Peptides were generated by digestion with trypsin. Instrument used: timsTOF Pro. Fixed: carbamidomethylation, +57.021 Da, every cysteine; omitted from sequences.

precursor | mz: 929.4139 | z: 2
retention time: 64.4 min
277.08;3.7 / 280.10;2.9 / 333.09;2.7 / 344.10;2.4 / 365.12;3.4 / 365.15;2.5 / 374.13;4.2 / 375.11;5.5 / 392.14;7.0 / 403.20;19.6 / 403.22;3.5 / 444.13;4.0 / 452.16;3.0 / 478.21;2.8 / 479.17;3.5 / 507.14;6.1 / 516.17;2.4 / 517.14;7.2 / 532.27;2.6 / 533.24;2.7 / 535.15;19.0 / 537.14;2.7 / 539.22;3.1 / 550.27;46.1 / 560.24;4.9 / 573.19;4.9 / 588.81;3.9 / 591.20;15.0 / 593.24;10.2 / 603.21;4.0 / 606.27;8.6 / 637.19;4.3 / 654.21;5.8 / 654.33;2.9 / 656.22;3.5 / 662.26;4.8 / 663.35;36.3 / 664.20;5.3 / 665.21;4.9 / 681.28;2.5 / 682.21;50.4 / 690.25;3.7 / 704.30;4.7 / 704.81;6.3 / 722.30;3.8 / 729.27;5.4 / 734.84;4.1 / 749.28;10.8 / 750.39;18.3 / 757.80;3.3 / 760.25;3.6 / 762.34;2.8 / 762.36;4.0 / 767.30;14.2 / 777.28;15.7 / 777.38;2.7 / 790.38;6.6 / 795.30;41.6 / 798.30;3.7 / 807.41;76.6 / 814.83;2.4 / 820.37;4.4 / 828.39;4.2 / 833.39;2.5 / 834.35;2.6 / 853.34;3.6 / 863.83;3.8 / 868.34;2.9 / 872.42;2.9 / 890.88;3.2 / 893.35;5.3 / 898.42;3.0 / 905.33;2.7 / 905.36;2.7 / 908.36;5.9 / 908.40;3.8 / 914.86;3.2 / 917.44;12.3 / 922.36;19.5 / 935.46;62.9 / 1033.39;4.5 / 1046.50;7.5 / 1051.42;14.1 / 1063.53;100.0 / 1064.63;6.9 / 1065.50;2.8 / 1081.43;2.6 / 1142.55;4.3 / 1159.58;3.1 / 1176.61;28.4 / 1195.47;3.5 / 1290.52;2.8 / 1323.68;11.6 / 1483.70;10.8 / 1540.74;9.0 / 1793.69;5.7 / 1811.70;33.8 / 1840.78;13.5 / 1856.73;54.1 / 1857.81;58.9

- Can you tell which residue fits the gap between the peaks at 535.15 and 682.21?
  A residue mass of 147.07, that of phenylalanine (F), matches the observed gap of 147.06.

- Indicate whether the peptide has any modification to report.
  No modification to report.

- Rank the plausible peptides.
  DSDGCFIQQGSLFNNR [0.99]

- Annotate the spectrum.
  y(3) at 403.20, y(4) at 550.27, y(5) at 663.35, y(6) at 750.39, y(7) at 807.41, y(8) at 935.46, y(9) at 1063.53, y(9)++ at 532.27, y(10) at 1176.61, y(10)++ at 588.81, y(11) at 1323.68, y(12) at 1483.70, y(13) at 1540.74, y(14)++ at 828.39, b(4) at 375.11, b(5) at 535.15, b(6) at 682.21, b(7) at 795.30, b(9) at 1051.42, b(11) at 1195.47, y(4)-NH3 at 533.24, y(7)-NH3 at 790.38, y(8)-H2O at 917.44, y(9)-NH3 at 1046.50, y(10)-NH3 at 1159.58, y(13)-NH3++ at 762.36, b(5)-H2O at 517.14, b(6)-H2O at 664.20, b(7)-H2O at 777.28, b(9)-H2O at 1033.39, b(12)-H2O at 1290.52, a(6) at 654.21, a(7) at 767.30, precursor at 1857.81, int. DGC at 333.09, int. GCF at 365.12, int. GCFI at 478.21

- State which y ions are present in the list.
  y3, y4, y5, y6, y7, y8, y9, y10, y11, y12, y13 and y14.

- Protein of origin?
  Alpha-2-macroglobulin-like isoform X1 (LOC113115114, A0A6P6R097, Carassius auratus), residues 1056 to 1071 (not unique: other genes encoding it, 2).

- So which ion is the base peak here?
  m/z 1063.53 is labelled y(9), which refers to the last 9 residues (QQGSLFNNR), charge 1+.